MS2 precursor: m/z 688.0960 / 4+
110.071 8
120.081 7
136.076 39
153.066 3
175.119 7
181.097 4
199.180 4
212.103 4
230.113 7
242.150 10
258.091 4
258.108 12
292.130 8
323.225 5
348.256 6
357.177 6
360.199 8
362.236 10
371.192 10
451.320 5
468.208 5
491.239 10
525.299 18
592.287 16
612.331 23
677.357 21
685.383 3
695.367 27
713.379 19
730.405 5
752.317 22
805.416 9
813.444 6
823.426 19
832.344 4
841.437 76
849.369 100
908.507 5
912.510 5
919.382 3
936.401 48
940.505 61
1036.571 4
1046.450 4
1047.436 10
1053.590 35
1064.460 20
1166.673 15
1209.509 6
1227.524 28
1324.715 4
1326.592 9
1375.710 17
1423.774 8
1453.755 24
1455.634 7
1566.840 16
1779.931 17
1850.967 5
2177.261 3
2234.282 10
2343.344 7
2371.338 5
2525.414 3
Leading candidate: [TMTpro]-GYSTQVLLQEVYQSPC[Carbamidomethyl]TMGQR (99%)
Molecular formula: C112[13C]7H190N30[15N]2O38S2
Theoretical neutral mass: 2748.3536 Da
Matched intensity: 79%
Cleavages seen: 19 of 20
Residues the ladder does not order: G19-Q20
Fragment matches:
110.071 8 unassigned
120.081 7 unassigned
136.076 39 imm Y
153.066 3 unassigned
175.119 7 y1+
181.097 4 unassigned
199.180 4 unassigned
212.103 4 internal TQ-H2O
230.113 7 internal TQ
242.150 10 internal LQ
258.091 4 internal PC[Carbamidomethyl]
258.108 12 internal QE
292.130 8 internal YQ
323.225 5 unassigned
348.256 6 unassigned
357.177 6 internal QEV
360.199 8 y3+
362.236 10 b1+
371.192 10 internal LQE
451.320 5 unassigned
468.208 5 unassigned
491.239 10 y4+
525.299 18 b2+
592.287 16 y5+
612.331 23 b3+
677.357 21 unassigned
685.383 3 a4+
695.367 27 b4-H2O+
713.379 19 b4+
730.405 5 unassigned
752.317 22 y6+
805.416 9 unassigned
813.444 6 a5+
823.426 19 b5-H2O+
832.344 4 y7-NH3+
841.437 76 b5+
849.369 100 y7+
908.507 5 unassigned
912.510 5 a6+
919.382 3 y8-NH3+
936.401 48 y8+
940.505 61 b6+
1036.571 4 b7-NH3+
1046.450 4 y9-H2O+
1047.436 10 y9-NH3+
1053.590 35 b7+
1064.460 20 y9+
1166.673 15 b8+
1209.509 6 y10-H2O+
1227.524 28 y10+
1324.715 4 unassigned
1326.592 9 y11+
1375.710 17 unassigned
1423.774 8 b10+
1453.755 24 unassigned
1455.634 7 y12+
1566.840 16 unassigned
1779.931 17 unassigned
1850.967 5 unassigned
2177.261 3 unassigned
2234.282 10 unassigned
2343.344 7 unassigned
2371.338 5 unassigned
2525.414 3 unassigned

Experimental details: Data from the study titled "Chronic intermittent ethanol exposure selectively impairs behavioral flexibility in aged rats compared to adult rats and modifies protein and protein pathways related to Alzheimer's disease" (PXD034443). The sample comes from Rattus norvegicus. Sample details: material: hippocampus; time: aged (70 weeks old at start); tmt mix: ethanol gavage and water gavage rats; fraction: 17. Protein cleavage by trypsin. MS/MS acquired on Q Exactive HF.